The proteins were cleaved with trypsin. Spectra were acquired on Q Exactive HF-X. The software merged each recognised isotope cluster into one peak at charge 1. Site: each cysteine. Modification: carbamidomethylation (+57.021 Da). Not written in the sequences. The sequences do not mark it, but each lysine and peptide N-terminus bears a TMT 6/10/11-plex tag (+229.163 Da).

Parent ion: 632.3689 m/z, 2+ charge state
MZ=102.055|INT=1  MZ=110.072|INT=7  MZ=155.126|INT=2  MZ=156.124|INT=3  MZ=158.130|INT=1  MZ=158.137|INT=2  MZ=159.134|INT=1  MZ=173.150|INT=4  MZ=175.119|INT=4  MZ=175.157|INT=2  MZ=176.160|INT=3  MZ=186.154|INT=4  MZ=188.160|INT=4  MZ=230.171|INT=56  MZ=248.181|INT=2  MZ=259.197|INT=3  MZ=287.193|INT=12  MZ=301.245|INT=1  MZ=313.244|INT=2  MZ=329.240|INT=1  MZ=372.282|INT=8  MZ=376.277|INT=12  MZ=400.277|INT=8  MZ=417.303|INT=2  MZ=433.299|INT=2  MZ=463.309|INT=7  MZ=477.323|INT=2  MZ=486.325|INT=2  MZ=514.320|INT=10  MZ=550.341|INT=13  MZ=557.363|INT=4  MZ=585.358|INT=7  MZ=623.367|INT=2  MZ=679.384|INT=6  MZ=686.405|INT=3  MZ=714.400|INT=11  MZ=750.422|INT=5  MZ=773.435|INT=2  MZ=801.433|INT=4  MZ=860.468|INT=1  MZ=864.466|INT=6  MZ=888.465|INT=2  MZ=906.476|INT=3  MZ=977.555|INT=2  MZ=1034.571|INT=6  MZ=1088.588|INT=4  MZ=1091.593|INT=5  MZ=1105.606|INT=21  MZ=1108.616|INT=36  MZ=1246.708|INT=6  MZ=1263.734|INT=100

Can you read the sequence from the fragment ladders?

A precursor at m/z 632.3689 with charge 2+ means a neutral mass of 1262.723 Da.

y series (read from the C-terminus; start 19.018, water plus a proton):
y1 376.277: +357.259 = K(+229.16)
y2 463.309: +87.032 = S
y3 550.341: +87.032 = S
y4 679.384: +129.043 = E
y5 750.422: +71.038 = A
y6 864.466: +114.044 = N
y7 977.555: +113.089 = L/I
Beyond the last y ion, up to the whole peptide (MH+): 286.18 = G with the terminal +229.16

b ladder, read from the N-terminal end, beginning with a proton (1.007):
b1 287.193: +286.186 = G with the terminal +229.16
b2 400.277: +113.084 = L/I
b3 514.320: +114.043 = N
b4 585.358: +71.038 = A
b5 714.400: +129.042 = E
b6 801.433: +87.033 = S
b7 888.465: +87.032 = S
Final b -> MH+ less water: 357.25 = K(+229.16)

The peptide in the match is GLNAESSK, at 1262.724 Da by calculation. The mass differences alone cannot distinguish L from I.

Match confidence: firm, 99%
Annotated peaks: immonium E 102.055 | whole tag 230.171 | a_1 259.197 | b_1 287.193 | a_2 372.282 | y_1 376.277 | b_2 400.277 | y_2 463.309 | a_3 486.325 | b_3 514.320 | y_3 550.341 | a_4 557.363 | b_4 585.358 | parent-H2O++ 623.367 | y_4 679.384 | a_5 686.405 | b_5 714.400 | y_5 750.422 | a_6 773.435 | b_6 801.433 | a_7 860.468 | y_6 864.466 | b_7 888.465 | y_7 977.555 | parent 1263.734